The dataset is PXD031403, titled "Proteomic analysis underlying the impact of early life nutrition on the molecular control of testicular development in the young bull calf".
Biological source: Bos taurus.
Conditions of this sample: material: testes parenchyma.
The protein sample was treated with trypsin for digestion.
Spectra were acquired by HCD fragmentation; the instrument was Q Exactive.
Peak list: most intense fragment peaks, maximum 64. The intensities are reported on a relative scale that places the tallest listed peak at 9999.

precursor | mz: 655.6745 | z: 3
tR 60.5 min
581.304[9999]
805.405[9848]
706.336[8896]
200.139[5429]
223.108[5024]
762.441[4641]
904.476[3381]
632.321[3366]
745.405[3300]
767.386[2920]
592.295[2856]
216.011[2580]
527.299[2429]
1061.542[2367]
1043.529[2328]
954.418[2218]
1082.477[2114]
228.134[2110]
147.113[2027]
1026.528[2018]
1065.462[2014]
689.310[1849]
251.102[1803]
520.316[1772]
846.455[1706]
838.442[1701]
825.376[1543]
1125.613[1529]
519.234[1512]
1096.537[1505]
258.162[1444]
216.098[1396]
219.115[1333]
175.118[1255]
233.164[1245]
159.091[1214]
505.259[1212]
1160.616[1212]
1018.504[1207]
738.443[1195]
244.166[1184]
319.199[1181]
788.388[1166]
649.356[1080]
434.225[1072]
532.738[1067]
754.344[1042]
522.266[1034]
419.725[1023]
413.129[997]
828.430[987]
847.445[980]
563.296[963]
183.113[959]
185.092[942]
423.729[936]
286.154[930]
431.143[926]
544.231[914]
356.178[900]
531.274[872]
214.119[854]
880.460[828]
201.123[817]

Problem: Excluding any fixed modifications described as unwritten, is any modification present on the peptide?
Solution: No.

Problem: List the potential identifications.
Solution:
#1 FAHYIITSQVVNSADTAK - secure, 99%

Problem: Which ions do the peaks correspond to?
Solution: 805.405 -> y8, 706.336 -> y7, 200.139 -> y2-H2O, 904.476 -> y9, 632.321 -> b5, 745.405 -> b6, 592.295 -> y6, 527.299 -> HYII internal, 1061.542 -> b9, 1043.529 -> b9-H2O, 147.113 -> y1, 689.310 -> y7-NH3, 846.455 -> b7, 519.234 -> b4, 216.098 -> SQ internal, 219.115 -> b2, 505.259 -> y5, 1160.616 -> b10, 319.199 -> y3, 788.388 -> y8-NH3, 434.225 -> y4, 522.266 -> b9-H2O++, 423.729 -> b7++, 531.274 -> b9++, 214.119 -> VN internal, 201.123 -> y2-NH3
Probable second peptide in the scan: NLQEAEEWYK/2 at m/z 655.31, with 228.134 -> b2, 754.344 -> y5, 825.376 -> y6, 954.418 -> y7, 1082.477 -> y8